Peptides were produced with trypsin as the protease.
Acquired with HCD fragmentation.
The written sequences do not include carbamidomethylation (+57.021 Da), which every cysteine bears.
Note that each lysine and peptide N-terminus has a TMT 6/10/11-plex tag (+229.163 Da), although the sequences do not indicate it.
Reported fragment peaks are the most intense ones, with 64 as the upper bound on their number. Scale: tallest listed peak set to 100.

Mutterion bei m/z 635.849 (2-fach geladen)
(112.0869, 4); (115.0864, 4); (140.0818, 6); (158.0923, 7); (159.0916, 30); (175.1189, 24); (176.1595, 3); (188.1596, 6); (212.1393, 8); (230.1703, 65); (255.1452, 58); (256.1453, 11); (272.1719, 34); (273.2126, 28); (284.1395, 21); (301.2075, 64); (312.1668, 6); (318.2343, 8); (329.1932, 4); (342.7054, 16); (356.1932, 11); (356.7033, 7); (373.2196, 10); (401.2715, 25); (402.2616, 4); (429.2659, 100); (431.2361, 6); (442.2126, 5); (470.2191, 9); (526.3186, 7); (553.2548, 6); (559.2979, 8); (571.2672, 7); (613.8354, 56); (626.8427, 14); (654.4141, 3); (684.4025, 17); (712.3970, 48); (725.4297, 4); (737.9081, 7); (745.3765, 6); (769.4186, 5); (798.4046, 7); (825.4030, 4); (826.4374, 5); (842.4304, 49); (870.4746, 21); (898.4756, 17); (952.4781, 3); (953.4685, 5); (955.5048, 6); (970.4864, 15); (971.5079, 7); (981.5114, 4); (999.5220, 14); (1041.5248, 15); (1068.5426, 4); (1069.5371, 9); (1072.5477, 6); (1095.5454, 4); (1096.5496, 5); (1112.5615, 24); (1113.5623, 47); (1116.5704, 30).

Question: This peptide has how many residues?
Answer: 8 residues in total.

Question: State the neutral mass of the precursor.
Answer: 1269.683 Da [(m/z − 1.00728) × 2].

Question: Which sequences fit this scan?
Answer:
1. AQPWWTPR, 99%

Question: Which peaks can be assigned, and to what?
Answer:
imm R-NH3 112.0869
y1-NH3 158.0923
imm W 159.0916
y1 175.1189
cleaved tag 230.1703
y2-NH3 255.1452
PW-CO internal 256.1453
y2 272.1719
a1 273.2126
PW internal 284.1395
b1 301.2075
y3-NH3 356.1932
y3 373.2196
a2 401.2715
b2 429.2659
PWW internal 470.2191
b3 526.3186
y4 559.2979
PWWT internal 571.2672
p-H2O 2+ 626.8427
a4 684.4025
b4 712.3970
y5 745.3765
y6-NH3 825.4030
y6 842.4304
b5 898.4756
y7-H2O 952.4781
y7-NH3 953.4685
y7 970.4864
b6-H2O 981.5114
b6 999.5220

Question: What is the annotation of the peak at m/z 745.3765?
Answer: The annotation at m/z 745.3765 is y5, which stands for the last 5 residues (WWTPR), charge 1+.

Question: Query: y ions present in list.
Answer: y1, y2, y3, y4, y5, y6 and y7.

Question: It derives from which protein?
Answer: Aspartyl/asparaginyl beta-hydroxylase (Asph, Q8BSY0, Mus musculus), residues 555 to 562.

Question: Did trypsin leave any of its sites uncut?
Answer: Zero missed sites.